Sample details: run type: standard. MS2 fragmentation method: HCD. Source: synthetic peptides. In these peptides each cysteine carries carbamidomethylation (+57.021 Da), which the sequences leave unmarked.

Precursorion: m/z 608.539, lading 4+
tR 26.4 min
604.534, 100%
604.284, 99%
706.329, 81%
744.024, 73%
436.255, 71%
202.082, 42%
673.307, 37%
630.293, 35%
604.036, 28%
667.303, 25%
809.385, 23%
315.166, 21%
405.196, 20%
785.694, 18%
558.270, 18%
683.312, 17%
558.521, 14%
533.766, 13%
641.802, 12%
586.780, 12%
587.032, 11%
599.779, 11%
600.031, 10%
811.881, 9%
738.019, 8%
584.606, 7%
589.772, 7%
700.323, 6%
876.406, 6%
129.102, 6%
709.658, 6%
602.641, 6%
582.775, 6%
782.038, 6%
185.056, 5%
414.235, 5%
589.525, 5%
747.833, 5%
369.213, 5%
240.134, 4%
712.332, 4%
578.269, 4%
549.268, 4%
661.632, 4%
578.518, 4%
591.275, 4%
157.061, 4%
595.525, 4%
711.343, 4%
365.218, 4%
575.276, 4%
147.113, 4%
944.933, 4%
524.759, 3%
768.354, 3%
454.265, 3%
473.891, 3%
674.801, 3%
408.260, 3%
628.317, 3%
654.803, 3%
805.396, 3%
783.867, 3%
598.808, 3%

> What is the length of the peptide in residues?
Its length is 20 residues.

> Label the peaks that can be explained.
y1 at 147.113; y4 at 549.268; y5 at 712.332; y6 at 809.385; y6 2+ at 405.196; y8 2+ at 533.766; y9 2+ at 591.275; y10 2+ at 641.802; y11 3+ at 473.891; y12 2+ at 783.867; y14 2+ at 876.406; y14 3+ at 584.606; y15 2+ at 944.933; y15 3+ at 630.293; y16 3+ at 673.307; y17 3+ at 706.329; y18 3+ at 744.024; y18 4+ at 558.270; y19 3+ at 782.038; y19 4+ at 586.780; b2 at 202.082; b3 at 315.166; b4 at 414.235; b10 2+ at 575.276; b12 2+ at 683.312; b13 2+ at 747.833; b14 2+ at 811.881; y1-H2O at 129.102; y8-H2O 2+ at 524.759; b2-NH3 at 185.056; b12-NH3 2+ at 674.801; precursor-H2O 4+ at 604.036; precursor-NH3 4+ at 604.284; y18 4+ 13C at 558.521; y19 4+ 13C at 587.032; precursor-NH3 4+ 13C at 604.534

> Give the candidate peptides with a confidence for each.
SNLVEHGQFHTDEKPYICEK
Confidence: firm, 99%